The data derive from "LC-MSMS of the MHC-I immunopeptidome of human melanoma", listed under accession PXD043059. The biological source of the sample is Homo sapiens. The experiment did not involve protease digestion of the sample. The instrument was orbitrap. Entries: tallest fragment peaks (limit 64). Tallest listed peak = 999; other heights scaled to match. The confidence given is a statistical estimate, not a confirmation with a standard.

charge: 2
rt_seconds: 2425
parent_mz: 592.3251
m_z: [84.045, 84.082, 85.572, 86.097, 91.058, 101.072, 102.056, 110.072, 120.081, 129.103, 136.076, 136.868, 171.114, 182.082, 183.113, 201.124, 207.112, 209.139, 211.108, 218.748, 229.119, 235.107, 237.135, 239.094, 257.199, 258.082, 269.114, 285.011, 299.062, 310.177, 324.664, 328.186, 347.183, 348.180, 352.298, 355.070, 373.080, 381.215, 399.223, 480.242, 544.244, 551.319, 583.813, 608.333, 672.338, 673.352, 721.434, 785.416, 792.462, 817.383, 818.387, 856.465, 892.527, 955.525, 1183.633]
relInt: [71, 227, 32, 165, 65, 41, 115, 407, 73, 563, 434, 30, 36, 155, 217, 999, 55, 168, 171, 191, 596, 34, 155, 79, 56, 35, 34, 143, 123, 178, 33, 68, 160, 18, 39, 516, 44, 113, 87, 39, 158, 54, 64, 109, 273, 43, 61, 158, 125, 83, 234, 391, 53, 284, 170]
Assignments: y1 +Y at 182.082; y2 +S at 269.114; y4 +KM[+15.9949] at 544.244; y5 +K at 672.338; y6 +I at 785.416; y7 +A at 856.465; y8 +V at 955.525; b2 +EV at 229.119; b3 +V at 328.186; b4 +A at 399.223; y4-CH4SO at 480.242; y7-CH4SO at 792.462; b2-H2O at 211.108; b3-H2O at 310.177; b4-H2O at 381.215; a1 at 102.056; a2 at 201.124; precursor-NH3^2 at 583.813; precursor at 1183.633; VA internal at 171.114; KK internal at 257.199; imm. E-H2O at 84.045; imm. K-NH3 at 84.082; imm. L/I at 86.097; imm. Y at 136.076
First choice: EVVAIKKM[+15.9949]SY (99%)
PTMs: oxidation on M8
Elemental formula: C53H90N12O16S
Calculated mass: 1182.6318 Da
Mass error: +3.2 ppm
Intensity explained: 57%
Backbone bonds with an ion: 7 of 9
Precursor neutral mass: 1182.636 Da